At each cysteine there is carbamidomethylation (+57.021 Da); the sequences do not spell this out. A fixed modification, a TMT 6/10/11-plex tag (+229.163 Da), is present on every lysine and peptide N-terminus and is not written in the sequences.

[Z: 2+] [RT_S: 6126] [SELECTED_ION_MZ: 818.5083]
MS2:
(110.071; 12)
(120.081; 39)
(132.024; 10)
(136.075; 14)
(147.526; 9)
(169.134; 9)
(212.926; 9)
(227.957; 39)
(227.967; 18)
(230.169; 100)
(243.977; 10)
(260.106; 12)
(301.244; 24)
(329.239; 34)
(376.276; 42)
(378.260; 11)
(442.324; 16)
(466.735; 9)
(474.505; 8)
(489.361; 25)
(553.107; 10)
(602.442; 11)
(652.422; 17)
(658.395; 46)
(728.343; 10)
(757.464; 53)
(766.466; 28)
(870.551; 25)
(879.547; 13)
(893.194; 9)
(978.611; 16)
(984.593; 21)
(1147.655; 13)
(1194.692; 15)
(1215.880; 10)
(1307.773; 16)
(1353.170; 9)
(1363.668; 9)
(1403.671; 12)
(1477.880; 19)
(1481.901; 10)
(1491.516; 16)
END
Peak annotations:
y1 376.276
y2 489.361
y3 652.422
y4 766.466
y5 879.547
y6 978.611
y8 1194.692
y9 1307.773
b1 329.239
b2 442.324
b4 658.395
b5 757.464
b6 870.551
b7 984.593
b8 1147.655
a1 301.244
immonium Y 136.075
whole tag 230.169
Candidates, best first:
1. VLTDVLNYLK (prob. 99%)
Elemental formula: C71[13C]8H132N14[15N]2O20; Intensity explained: 62%; Backbone bonds with an ion: 8 of 9; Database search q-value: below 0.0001; Protein: GH01576p (msk, Q86NK4); Residues: 323-332; Protein's organism: Drosophila melanogaster; Neutral mass: 1635.002 Da; Order taken from the database: T3-D4

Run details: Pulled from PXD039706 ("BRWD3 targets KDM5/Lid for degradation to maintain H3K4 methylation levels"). This sample is of Drosophila melanogaster origin. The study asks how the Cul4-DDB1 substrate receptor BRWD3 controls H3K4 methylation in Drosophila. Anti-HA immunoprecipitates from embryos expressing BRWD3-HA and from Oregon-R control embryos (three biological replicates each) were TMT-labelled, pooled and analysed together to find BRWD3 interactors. Experimental condition: material: embryos; time: 18-24 h after egg laying; extract: anti-HA immunoprecipitation; mixed conditions: BRWD3-HA IP and Oregon-R control IP, 3 replicates each. Enzymatic digestion was performed using trypsin. Acquisition: HCD on Orbitrap Fusion.